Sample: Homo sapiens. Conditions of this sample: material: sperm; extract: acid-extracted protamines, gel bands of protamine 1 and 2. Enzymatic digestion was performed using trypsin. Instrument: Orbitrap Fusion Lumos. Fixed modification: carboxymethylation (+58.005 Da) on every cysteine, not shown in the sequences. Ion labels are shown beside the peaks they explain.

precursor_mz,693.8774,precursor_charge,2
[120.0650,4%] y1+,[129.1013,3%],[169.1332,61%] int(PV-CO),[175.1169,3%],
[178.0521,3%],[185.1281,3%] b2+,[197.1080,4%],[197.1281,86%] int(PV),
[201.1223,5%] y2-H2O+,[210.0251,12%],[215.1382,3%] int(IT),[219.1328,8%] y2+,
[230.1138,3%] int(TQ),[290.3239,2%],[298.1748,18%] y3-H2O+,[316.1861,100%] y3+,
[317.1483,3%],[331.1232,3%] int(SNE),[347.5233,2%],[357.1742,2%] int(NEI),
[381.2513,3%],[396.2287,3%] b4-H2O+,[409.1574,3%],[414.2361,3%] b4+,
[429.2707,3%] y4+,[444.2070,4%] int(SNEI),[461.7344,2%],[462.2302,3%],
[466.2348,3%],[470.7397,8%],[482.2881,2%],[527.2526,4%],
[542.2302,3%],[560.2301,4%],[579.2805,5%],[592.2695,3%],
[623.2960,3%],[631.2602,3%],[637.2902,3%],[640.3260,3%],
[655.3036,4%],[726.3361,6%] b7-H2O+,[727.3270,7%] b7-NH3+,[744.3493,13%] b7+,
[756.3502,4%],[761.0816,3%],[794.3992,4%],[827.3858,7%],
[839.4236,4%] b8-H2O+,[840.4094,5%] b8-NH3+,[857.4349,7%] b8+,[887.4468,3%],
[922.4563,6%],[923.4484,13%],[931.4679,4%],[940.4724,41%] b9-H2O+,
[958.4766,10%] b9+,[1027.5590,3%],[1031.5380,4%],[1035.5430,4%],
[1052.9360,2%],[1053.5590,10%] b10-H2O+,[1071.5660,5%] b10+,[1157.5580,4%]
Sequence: LATQSNEITIPVT [99%]
Modified residues: none
Molecular formula: C60H103N15O22
Calculated monoisotopic mass: 1385.7402 Da
Mass error: +0.0 ppm
Matched intensity: 73%
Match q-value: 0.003
Source protein: Heat shock protein beta-1 (HSPB1, P04792)
Residues: 172-184
Organism: Homo sapiens
Neutral mass: 1385.740 Da
Cleavage: one end was not made by the enzyme
Order not shown by the fragments: L1-A2, T3-Q4, S5-E7